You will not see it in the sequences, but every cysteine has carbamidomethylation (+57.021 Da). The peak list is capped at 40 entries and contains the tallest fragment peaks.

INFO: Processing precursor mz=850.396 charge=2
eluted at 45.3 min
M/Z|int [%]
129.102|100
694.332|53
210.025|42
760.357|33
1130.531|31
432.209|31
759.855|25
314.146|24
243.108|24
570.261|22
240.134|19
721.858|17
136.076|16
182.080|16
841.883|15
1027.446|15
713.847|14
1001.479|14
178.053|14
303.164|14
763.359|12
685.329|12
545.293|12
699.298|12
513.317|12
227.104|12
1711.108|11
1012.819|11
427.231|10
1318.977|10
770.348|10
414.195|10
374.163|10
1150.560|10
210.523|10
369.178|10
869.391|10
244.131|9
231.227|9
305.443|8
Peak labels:
y1	182.080
y4	570.261
y5	699.298
y6	770.348
y8	1027.446
y12++	763.359
b3	303.164
b4	432.209
b5	545.293
b9	1001.479
b10	1130.531
b12++	694.332
b13++	759.855
b4-H2O	414.195
b12-H2O++	685.329
precursor-NH3++	841.883
immonium Y	136.076
b13++ iso1	760.357
Call: SSKELQEQAEKEMY [near certain]
Modified residues: none
Chemical formula: C71H114N18O28S
Theoretical neutral mass: 1698.7771 Da
Explained intensity: 47%
Bond coverage: 10 of 13
Protein match: Deubiquitinating protein VCPIP1 (VCPIP1, Q96JH7)
Residues: 881-894
Protein's organism: Homo sapiens
Precursor neutral mass: 1698.777 Da
Order not shown by the fragments: E7-Q8, K11-E12

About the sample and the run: The sample originates from Homo sapiens. The digestion used chymotrypsin. MS instrument: Q Exactive Plus | fragmentation: HCD.